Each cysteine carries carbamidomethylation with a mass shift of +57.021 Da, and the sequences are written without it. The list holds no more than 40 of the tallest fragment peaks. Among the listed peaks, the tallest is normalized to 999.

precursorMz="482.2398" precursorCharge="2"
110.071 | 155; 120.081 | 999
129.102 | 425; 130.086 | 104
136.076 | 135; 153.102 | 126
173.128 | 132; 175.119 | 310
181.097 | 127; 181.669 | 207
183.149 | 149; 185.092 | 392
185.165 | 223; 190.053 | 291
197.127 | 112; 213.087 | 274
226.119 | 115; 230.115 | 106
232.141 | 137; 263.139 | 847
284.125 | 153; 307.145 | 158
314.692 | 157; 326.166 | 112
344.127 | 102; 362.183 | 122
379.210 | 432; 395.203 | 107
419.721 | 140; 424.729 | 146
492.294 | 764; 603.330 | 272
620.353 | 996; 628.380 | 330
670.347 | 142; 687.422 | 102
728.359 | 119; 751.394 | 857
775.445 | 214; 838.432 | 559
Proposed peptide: DPMQIFGR
Confidence in the match: near certain
PTMs: none
Monoisotopic mass: 962.4644 Da
Error: +0.7 ppm
Share of listed intensity explained: 51%
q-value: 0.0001
Marked peaks: imm. F 120.081 | y1 175.119 | a2 185.092 | b2 213.087 | y2 232.141 | b3 344.127 | y3-NH3 362.183 | y3 379.210 | y7++ 424.729 | y4 492.294 | y5-NH3 603.330 | y5 620.353 | y6 751.394

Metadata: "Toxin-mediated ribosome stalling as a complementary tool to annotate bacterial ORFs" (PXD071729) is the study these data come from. Taxon: Mycobacterium tuberculosis H37Rv. Proteolysis: trypsin. Measured on Orbitrap Eclipse.